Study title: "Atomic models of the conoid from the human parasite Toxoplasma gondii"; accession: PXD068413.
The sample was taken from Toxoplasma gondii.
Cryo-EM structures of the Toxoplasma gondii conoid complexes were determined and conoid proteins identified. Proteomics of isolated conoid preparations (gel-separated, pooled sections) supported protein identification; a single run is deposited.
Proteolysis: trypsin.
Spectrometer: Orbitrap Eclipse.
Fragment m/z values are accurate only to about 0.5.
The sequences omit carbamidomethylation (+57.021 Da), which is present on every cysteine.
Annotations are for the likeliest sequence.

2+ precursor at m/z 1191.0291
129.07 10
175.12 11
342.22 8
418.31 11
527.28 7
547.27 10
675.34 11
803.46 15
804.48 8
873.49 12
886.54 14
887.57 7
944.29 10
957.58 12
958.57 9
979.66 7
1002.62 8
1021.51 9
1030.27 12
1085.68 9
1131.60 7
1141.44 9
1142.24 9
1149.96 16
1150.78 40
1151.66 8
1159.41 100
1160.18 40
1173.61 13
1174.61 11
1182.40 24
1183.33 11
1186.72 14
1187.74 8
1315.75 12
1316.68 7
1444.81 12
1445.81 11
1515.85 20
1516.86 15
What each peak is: 175.12 y1 | 342.22 b3-H2O | 418.31 y3 | 527.28 b6-H2O | 547.27 y4 | 675.34 y5 | 803.46 y6 | 804.48 y6 iso1 | 873.49 b9 | 1021.51 y8 | 1182.40 precursor-H2O++
Call: EETAGGEKAEETQAM[Oxidation]KQENER
How sure: very strong, 99%
Elemental formula: C93H153N29O42S
Calculated monoisotopic mass: 2380.0449 Da
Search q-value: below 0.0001
Taxon: Toxoplasma gondii